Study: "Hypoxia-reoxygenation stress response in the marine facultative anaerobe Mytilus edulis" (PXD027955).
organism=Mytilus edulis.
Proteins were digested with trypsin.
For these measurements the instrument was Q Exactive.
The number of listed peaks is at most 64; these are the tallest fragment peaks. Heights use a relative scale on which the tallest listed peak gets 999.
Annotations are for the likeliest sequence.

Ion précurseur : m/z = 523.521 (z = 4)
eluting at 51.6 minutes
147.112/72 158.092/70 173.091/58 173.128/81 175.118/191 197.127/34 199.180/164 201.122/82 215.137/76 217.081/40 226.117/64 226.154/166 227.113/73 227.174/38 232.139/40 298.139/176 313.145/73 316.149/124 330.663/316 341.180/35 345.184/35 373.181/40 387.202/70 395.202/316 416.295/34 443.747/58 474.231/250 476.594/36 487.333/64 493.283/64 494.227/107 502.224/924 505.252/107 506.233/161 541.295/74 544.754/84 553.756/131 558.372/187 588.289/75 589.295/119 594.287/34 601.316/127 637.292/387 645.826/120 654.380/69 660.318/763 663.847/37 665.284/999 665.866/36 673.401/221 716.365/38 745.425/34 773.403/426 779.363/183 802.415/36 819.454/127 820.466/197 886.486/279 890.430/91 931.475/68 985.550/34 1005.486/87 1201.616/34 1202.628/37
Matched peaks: 175.12 is y1, 232.14 is y2, 395.20 is y3, 660.32 is y5, 330.66 is y5²⁺, 773.40 is y6, 387.20 is y6²⁺, 886.49 is y7, 443.75 is y7²⁺, 985.55 is y8, 493.28 is y8²⁺, 1201.62 is y10, 601.32 is y10²⁺, 373.18 is b3, 502.22 is b4, 665.28 is b5, 890.43 is b7, 553.76 is b9²⁺, 716.37 is b12²⁺, 158.09 is y1-NH3, 505.25 is y4-H2O, 506.23 is y4-NH3, 227.11 is b2-NH3, 494.23 is b8-H2O²⁺, 544.75 is b9-H2O²⁺, 594.29 is b10-H2O²⁺, 345.18 is a3, 474.23 is a4, 637.29 is a5, 173.13 is internal TV-CO, 199.18 is internal IL-CO, 201.12 is internal TV, 217.08 is internal DT, 226.15 is internal PK, 227.17 is internal IL, 298.14 is internal DTV-H2O, 316.15 is internal DTV, 341.18 is internal PKD, 541.30 is internal PKDTV, 654.38 is internal PKDTVI, 1202.63 is y10 13C
Candidate: SREEYPKDTVILHQYGR
Posterior probability: 99%
Modified residues: none; Molecular formula: C92H143N27O29; Share of listed intensity explained: 78%; Bonds covered: 11 of 16; Protein: Failed axon connections-like protein (MEDL_21561, A0A8S3RD17); Precursor neutral mass: 2090.055 Da